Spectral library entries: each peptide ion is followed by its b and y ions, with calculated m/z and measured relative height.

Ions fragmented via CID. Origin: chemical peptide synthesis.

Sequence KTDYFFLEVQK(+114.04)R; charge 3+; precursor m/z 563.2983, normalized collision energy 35
175.119 3 <y1>
273.161 2 <y3++>
322.696 19 <y4++>
345.177 2 <b3>
387.217 8 <y5++>
401.692 3 <b6++>
417.257 37 <y2>
443.759 15 <y6++>
458.234 7 <b7++>
508.240 6 <b4>
517.293 5 <y7++>
522.755 12 <b8++>
545.315 100 <y3>
572.290 2 <b9++>
590.827 2 <y8++>
636.319 3 <b10++>
644.384 54 <y4>
655.309 17 <b5>
672.359 5 <y9++>
729.872 6 <y10++>
757.388 9 <b11++>
773.426 33 <y5>
780.396 15 <y11++>
802.377 43 <b6>
886.510 6 <y6>
915.461 21 <b7>
1033.579 1 <y7>
1044.504 29 <b8>
1143.572 4 <b9>

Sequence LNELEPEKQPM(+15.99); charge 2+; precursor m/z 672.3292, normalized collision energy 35
228.134 3 <b2>
263.106 18 <y2>
357.177 10 <b3>
373.181 2 <y6++>
391.165 2 <y3>
470.261 6 <b4>
494.244 2 <y8++>
519.260 6 <y4>
541.280 1 <b9++>
558.766 5 <y9++>
589.806 2 <b10++>
599.304 31 <b5>
615.787 2 <y10++>
648.302 3 <y5>
696.356 1 <b6>
745.355 100 <y6>
825.399 3 <b7>
874.398 16 <y7>
953.494 4 <b8>
987.482 7 <y8>
1081.552 36 <b9>
1116.524 2 <y9>

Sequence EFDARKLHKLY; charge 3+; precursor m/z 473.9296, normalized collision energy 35
182.081 43 <y1>
295.165 14 <y2>
337.205 29 <y5++>
374.193 29 <b6++>
430.735 29 <b7++>
514.822 57 <y8++>
560.319 29 <y4>
563.312 14 <b9++>
572.335 43 <y9++>
619.854 100 <b10++>

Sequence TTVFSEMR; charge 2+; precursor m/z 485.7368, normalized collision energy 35
175.119 12 <y1>
203.103 26 <b2>
302.171 11 <b3>
306.159 7 <y2>
384.689 18 <y6++>
435.202 9 <y3>
449.239 14 <b4>
522.234 30 <y4>
536.271 3 <b5>
665.314 3 <b6>
669.302 90 <y5>
768.371 100 <y6>
796.355 1 <b7>
869.419 1 <y7>

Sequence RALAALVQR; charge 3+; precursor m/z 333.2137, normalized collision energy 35
171.118 2 <b3++>
175.119 8 <y1>
201.627 26 <y3++>
228.146 2 <b2>
242.156 6 <b5++>
258.169 33 <y4++>
293.687 6 <y5++>
298.698 41 <b6++>
303.178 42 <y2>
341.230 3 <b3>
348.232 52 <b7++>
385.748 2 <y7++>
402.246 100 <y3>
412.267 24 <b4>
421.266 3 <y8++>
483.304 80 <b5>
515.330 14 <y4>
586.367 2 <y5>
596.388 35 <b6>

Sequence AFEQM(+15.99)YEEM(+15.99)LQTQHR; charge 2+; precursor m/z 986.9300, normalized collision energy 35
312.178 22 <y2>
440.236 33 <y3>
541.284 100 <y4>
669.343 78 <y5>
749.327 11 <y11++>
782.427 56 <y6>
786.313 11 <b6>
813.356 33 <y12++>
877.877 22 <y13++>
915.355 22 <b7>
929.462 44 <y7>
1044.398 22 <b8>
1058.505 67 <y8>
1187.547 56 <y9>
1191.433 11 <b9>
1304.517 33 <b10>
1350.611 67 <y10>
1432.576 33 <b11>
1497.646 22 <y11>
1798.741 22 <b14>

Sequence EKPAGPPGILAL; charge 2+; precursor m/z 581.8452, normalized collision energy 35
203.139 13 <y2>
258.145 3 <b2>
316.223 10 <y3>
339.184 2 <b7++>
355.198 3 <b3>
367.695 1 <b8++>
424.237 5 <b9++>
426.235 10 <b4>
429.307 3 <y4>
480.779 17 <b10++>
483.256 9 <b5>
486.329 8 <y5>
516.298 100 <b11++>
677.362 6 <b7>
680.434 9 <y7>
734.383 3 <b8>
737.456 16 <y8>
808.493 9 <y9>
847.467 13 <b9>
905.545 82 <y10>
960.551 18 <b10>
1031.588 8 <b11>
1033.641 2 <y11>

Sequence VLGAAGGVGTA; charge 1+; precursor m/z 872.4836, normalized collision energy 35
404.214 2 <y5>
412.255 3 <b5>
461.235 12 <y6>
469.277 4 <b6>
526.298 25 <b7>
532.273 10 <y7>
603.310 4 <y8>
625.367 100 <b8>
660.331 27 <y9>
682.388 18 <b9>
773.415 3 <y10>
783.436 45 <b10>

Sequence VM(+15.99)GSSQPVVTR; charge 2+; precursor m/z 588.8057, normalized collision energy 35
175.119 3 <y1>
247.111 11 <b2>
276.167 20 <y2>
286.182 1 <y5++>
304.133 5 <b3>
375.235 12 <y3>
391.165 6 <b4>
465.754 1 <y9++>
474.303 4 <y4>
478.197 4 <b5>
539.271 24 <y10++>
571.356 100 <y5>
606.255 17 <b6>
699.415 10 <y6>
703.308 2 <b7>
786.447 19 <y7>
802.376 7 <b8>
873.479 7 <y8>
901.445 11 <b9>
930.500 71 <y9>
1002.492 2 <b10>

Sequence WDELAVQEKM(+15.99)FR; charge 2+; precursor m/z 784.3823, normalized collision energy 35
302.114 9 <b2>
322.187 9 <y2>
431.156 22 <b3>
469.223 17 <y3>
512.766 9 <y8++>
544.240 9 <b4>
569.308 30 <y9++>
597.318 39 <y4>
615.277 13 <b5>
633.829 100 <y10++>
691.343 22 <y11++>
714.346 13 <b6>
726.360 39 <y5>
842.404 4 <b7>
854.419 87 <y6>
953.487 74 <y7>
971.447 13 <b8>
1024.524 65 <y8>
1137.609 13 <y9>
1266.651 4 <y10>
1393.646 4 <b11>

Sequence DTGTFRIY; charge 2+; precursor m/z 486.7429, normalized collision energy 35
182.081 40 <y1>
217.082 40 <b2>
295.165 16 <y2>
375.151 32 <b4>
378.706 8 <y6++>
396.206 12 <b7++>
429.229 8 <y7++>
451.266 20 <y3>
522.219 4 <b5>
598.335 68 <y4>
678.321 20 <b6>
699.382 16 <y5>
756.404 100 <y6>
791.405 68 <b7>

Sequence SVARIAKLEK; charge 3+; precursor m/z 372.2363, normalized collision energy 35
147.113 2 <y1>
187.108 6 <b2>
389.239 3 <y3>
420.277 2 <b8++>
429.282 1 <y7++>
464.801 100 <y8++>
484.798 5 <b9++>
514.335 5 <y9++>
517.334 2 <y4>
598.367 2 <b6>

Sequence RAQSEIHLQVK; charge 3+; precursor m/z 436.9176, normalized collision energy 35
147.113 9 <y1>
228.146 4 <b2>
246.181 7 <y2>
312.695 56 <y5++>
356.204 14 <b3>
369.237 81 <y6++>
374.240 8 <y3>
411.714 55 <b7++>
443.236 7 <b4>
468.257 17 <b8++>
477.274 13 <y8++>
487.324 62 <y4>
532.286 57 <b9++>
541.304 2 <y9++>
572.279 100 <b5>
576.822 3 <y10++>
581.820 29 <b10++>
624.383 37 <y5>
685.363 42 <b6>
737.467 7 <y6>
822.422 3 <b7>
935.506 2 <b8>